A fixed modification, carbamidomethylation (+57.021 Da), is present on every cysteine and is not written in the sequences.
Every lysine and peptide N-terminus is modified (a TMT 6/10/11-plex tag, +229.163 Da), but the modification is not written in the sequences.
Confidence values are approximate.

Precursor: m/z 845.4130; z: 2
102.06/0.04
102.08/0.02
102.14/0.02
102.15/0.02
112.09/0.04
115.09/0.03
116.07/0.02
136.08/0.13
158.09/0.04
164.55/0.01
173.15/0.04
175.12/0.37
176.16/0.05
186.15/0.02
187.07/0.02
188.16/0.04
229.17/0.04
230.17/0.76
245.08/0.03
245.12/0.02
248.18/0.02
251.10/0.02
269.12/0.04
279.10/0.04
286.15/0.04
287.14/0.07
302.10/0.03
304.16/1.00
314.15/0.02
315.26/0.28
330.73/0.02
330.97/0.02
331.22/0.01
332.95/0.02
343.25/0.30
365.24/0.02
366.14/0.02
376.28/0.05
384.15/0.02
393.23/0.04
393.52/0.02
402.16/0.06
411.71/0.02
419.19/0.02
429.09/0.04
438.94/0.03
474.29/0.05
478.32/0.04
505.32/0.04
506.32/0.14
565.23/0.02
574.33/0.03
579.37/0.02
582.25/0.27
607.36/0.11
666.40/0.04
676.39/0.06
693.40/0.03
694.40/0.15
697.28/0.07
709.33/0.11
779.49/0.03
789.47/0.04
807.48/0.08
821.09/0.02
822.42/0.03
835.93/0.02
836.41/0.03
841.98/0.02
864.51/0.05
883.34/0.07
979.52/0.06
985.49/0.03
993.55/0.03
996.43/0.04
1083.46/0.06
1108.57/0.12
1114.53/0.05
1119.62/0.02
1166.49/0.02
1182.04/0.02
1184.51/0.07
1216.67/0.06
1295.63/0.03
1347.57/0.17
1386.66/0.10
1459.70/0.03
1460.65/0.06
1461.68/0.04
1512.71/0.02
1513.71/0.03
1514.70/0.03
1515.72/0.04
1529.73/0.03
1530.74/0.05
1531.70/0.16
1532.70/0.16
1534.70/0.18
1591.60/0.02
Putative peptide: IYTSIGEDYDER 0.99
Theoretical neutral mass: 1688.8096 Da; Error: +1.1 ppm; Backbone bonds with an ion: 11 of 11; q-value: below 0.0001; Order not shown by the fragments: none
Fragment assignments: {"175.12": "y1", "304.16": "y2", "419.19": "y3", "582.25": "y4", "697.28": "y5", "883.34": "y7", "996.43": "y8", "1083.46": "y9", "1184.51": "y10", "1347.57": "y11", "343.25": "b1", "506.32": "b2", "607.36": "b3", "694.40": "b4", "807.48": "b5", "864.51": "b6", "993.55": "b7", "1108.57": "b8", "1386.66": "b10", "1515.72": "b11", "158.09": "y1-NH3", "286.15": "y2-H2O", "287.14": "y2-NH3", "402.16": "y3-NH3", "565.23": "y4-NH3", "1166.49": "y10-H2O", "676.39": "b4-H2O", "789.47": "b5-H2O", "315.26": "a1", "478.32": "a2", "579.37": "a3", "666.40": "a4", "779.49": "a5", "836.41": "p-H2O++", "187.07": "internal-GE", "245.08": "internal-ED", "251.10": "internal-DY-CO", "279.10": "internal-DY", "302.10": "internal-GED", "102.06": "imm E", "112.09": "imm R-NH3", "136.08": "imm Y", "230.17": "whole tag"}

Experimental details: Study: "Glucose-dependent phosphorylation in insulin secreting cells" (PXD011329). Source species: Rattus norvegicus. Conditions of this sample: strain: INS-1E; material: cell lysate; medium: Krebs-Ringer bicarbonate HEPES buffer; multiplexed conditions: high glucose 16.7 mM and low glucose 2.5 mM at 5, 30 and 60 min. Proteolysis: trypsin. Mass spectrometer: LTQ Orbitrap Elite.